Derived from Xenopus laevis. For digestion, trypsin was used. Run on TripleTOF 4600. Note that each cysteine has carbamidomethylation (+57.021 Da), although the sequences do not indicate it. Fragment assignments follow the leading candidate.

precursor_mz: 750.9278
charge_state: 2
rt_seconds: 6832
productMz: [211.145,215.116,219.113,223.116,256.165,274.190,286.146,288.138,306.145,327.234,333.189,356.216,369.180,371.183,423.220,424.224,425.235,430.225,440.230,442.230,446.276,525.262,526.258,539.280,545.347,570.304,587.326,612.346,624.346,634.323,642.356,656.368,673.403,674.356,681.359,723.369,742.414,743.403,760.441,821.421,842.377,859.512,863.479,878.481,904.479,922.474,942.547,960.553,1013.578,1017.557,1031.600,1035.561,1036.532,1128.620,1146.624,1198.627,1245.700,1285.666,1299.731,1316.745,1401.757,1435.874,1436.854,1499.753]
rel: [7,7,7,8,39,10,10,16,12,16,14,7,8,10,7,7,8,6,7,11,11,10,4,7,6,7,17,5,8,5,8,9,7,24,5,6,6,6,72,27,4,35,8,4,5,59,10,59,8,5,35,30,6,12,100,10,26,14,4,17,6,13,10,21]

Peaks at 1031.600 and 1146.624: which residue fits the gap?
Peak-to-peak difference 115.024; matches aspartate (D), residue mass 115.027.

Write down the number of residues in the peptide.
It has 15 residues.

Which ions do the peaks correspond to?
333.189 y3, 446.276 y4, 545.347 y5, 673.403 y6, 760.441 y7, 859.512 y8, 960.553 y9, 1031.600 y10, 1146.624 y11, 1245.700 y12, 1316.745 y13, 256.165 b3, 642.356 b7, 656.368 y6-NH3, 743.403 y7-NH3, 942.547 y9-H2O, 1013.578 y10-H2O, 1128.620 y11-H2O, 624.346 b7-H2O, 742.414 precursor-NH3++

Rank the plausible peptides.
LAAVDATVSQVLASR
Probability: 0.99

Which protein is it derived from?
Protein disulfide-isomerase A6 (pdia6.S, Q7ZWN2), residues 219 to 233; it is shared, with other genes numbering 2.

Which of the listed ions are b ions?
b3 and b7.

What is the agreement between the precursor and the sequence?
The calculated m/z is 750.9227, so the error is +6.9 ppm.

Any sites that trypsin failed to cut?
There are none.